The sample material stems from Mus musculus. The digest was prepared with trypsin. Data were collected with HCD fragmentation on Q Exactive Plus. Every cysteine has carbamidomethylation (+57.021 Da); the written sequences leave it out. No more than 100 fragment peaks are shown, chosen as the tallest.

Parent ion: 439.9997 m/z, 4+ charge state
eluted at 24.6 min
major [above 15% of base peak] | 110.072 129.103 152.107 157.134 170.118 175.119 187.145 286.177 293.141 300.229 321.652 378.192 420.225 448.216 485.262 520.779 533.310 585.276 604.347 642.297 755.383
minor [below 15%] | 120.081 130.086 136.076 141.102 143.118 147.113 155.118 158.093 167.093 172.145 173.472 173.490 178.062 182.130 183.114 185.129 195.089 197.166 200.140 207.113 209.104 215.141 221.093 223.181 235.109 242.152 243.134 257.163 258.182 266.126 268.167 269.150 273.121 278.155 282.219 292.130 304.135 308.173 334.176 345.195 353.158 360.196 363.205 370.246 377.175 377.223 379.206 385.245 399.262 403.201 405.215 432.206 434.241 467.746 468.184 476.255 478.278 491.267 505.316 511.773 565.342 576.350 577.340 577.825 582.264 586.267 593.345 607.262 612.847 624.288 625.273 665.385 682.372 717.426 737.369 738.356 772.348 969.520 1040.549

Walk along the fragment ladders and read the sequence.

Taking the precursor at m/z 439.9997 with its charge of 4+, we get a neutral mass of 1755.970 Da.

y series (read from the C-terminus; start 19.018, water plus a proton):
y1 175.119: +156.101 = R
y3 377.175: +202.056 = maybe D + S; order not shown
y4 448.216: +71.041 = A
y5 585.276: +137.060 = H
y6 642.297: +57.021 = G
y7 755.383: +113.086 = L/I
y ion 969.520: +214.137 = maybe L/I + T; order not shown
y ion 1040.549: +71.029 = A
The whole peptide (MH+) lies 716.43 above the last y ion, matching residues not identified by this step

b series | from N-terminus | start H+ (1.007):
b2 200.140: +199.133 = maybe A + K; order not shown
b3 363.205: +163.065 = Y
b4 420.225: +57.020 = G
b5 533.310: +113.085 = L/I
b6 604.347: +71.037 = A
b7 717.426: +113.079 = L/I

Together the steps give [gap 199.133]YGLALA[gap 214.137]LGHA[gap 202.056]R, with each open stretch written as its mass. Read L as L or I.

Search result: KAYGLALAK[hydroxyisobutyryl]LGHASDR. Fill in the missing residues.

199.133 Da is KA, whose residues add up to 199.132.
214.137 Da is K[hydroxyisobutyryl], whose residues add up to 214.132.
202.056 Da is SD, whose residues add up to 202.059.
Calculated mass 1755.963 Da; observed 1755.970 Da.

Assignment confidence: probable
Peak labels: y1 +R 175.119, y3 +SD 377.175, y4 +A 448.216, y5 +H 585.276, y5++ 293.141, y6 +G 642.297, y6++ 321.652, y7 +L 755.383, y7++ 378.192, y8 +K[hydroxyisobutyryl] 969.520, y8++ 485.262, y9 +A 1040.549, y9++ 520.779, y11++ +AL 612.847, b2 +KA 200.140, b3 +Y 363.205, b4 +G 420.225, b5 +L 533.310, b6 +A 604.347, b7 +L 717.426, y1-NH3 158.093, y2-NH3 273.121, y6-H2O 624.288, y6-NH3 625.273, y7-H2O 737.369, y7-NH3 738.356, y8-H2O++ 476.255, y9-H2O++ 511.773, b2-H2O 182.130, b2-NH3 183.114, b3-H2O 345.195, b4-NH3 403.201, a2 172.145, a5 505.316, a6 576.350, internal-LA-CO 157.134, internal-GH-CO 167.093, internal-LA 185.129, internal-GH 195.089, internal-AY-CO 207.113, internal-HA 209.104, internal-YG 221.093, internal-AY 235.109, internal-GLA 242.152, internal-AK[hydroxyisobutyryl]-CO 258.182, internal-GHA 266.126, internal-AK[hydroxyisobutyryl] 286.177, internal-AYG 292.130, internal-LGH 308.173, internal-YGL 334.176, internal-GHAS 353.158, internal-K[hydroxyisobutyryl]LG 385.245, internal-LAK[hydroxyisobutyryl] 399.262, internal-AYGL 405.215, imm H 110.072, imm Y 136.076